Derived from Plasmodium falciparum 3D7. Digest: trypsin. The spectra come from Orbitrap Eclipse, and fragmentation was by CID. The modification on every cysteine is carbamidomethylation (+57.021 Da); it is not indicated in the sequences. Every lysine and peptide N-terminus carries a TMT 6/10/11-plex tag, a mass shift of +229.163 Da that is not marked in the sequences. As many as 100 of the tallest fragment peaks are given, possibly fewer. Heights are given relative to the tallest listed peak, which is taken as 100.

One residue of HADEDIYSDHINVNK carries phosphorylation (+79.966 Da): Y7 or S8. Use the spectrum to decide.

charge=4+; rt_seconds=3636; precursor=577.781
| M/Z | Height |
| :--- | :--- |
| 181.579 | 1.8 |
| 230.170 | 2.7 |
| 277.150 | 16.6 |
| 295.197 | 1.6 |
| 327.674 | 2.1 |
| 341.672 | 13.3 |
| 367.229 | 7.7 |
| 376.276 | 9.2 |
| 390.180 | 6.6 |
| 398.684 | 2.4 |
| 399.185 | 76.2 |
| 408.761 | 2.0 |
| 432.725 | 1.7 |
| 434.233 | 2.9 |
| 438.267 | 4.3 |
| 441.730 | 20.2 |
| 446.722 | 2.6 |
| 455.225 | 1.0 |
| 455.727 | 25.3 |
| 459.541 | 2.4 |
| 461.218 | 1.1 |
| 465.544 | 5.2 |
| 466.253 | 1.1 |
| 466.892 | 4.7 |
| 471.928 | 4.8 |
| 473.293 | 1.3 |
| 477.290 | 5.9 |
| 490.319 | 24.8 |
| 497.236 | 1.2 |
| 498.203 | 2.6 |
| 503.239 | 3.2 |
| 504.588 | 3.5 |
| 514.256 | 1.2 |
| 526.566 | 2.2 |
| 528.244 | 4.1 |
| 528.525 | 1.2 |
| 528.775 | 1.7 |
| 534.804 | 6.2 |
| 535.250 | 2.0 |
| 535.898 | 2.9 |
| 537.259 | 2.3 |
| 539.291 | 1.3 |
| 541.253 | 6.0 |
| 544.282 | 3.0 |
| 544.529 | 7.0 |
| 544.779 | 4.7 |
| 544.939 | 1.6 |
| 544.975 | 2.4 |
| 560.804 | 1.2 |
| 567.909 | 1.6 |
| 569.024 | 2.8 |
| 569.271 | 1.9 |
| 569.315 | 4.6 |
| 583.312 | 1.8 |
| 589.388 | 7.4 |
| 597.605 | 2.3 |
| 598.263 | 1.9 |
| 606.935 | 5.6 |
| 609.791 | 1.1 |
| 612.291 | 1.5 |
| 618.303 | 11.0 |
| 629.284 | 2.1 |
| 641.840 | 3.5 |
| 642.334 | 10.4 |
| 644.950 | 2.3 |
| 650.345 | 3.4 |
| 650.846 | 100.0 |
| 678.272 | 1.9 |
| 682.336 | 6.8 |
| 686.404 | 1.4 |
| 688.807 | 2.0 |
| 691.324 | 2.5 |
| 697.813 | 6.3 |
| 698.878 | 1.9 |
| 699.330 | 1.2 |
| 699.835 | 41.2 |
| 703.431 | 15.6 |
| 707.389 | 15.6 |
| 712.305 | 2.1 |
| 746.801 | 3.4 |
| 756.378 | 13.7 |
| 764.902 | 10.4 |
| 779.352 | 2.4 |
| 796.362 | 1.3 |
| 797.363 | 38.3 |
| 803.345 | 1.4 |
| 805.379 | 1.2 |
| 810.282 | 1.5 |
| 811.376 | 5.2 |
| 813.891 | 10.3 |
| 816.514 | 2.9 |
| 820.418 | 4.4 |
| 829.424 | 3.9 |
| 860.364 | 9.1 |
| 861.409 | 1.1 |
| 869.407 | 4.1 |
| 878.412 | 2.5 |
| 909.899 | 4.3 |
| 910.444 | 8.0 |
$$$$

It sits on S8: HADEDIYS(ph)DHINVNK. Looking at b7^2 at 537.259 and y8^2 at 618.303, the match is with S8, not with Y7.

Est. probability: 0.99
Labelled peaks:
230.170	tag ion
277.150	b3^2
295.197	y3^2
341.672	b4^2
367.229	b1
376.276	y1
390.180	b5-18^2
399.185	b5^2
408.761	y5^2
438.267	b2
446.722	b6-18^2
455.727	b6^2
466.892	y9^3
473.293	y2-17
477.290	y6^2
490.319	y2
498.203	b10^3
504.588	y10^3
534.804	y7^2
535.898	b11^3
537.259	b7^2
569.315	y8-98^2
589.388	y3
606.935	b13^3
609.791	y8-17^2
618.303	y8^2
629.284	b9-98^2
644.950	b14^3
650.846	y9-98^2
678.272	b9^2
682.336	b4
686.404	y4-17
691.324	y9-17^2
697.813	b10-98^2
699.835	y9^2
703.431	y4
707.389	y10-98^2
746.801	b10^2
756.378	y10^2
764.902	y11-98^2
779.352	b5-18
797.363	b5
803.345	b11^2
805.379	y11-17^2
811.376	b12-98^2
813.891	y11^2
816.514	y5
829.424	y12-98^2
860.364	b12^2
869.407	y12-18^2
878.412	y12^2
909.899	b13^2
910.444	b6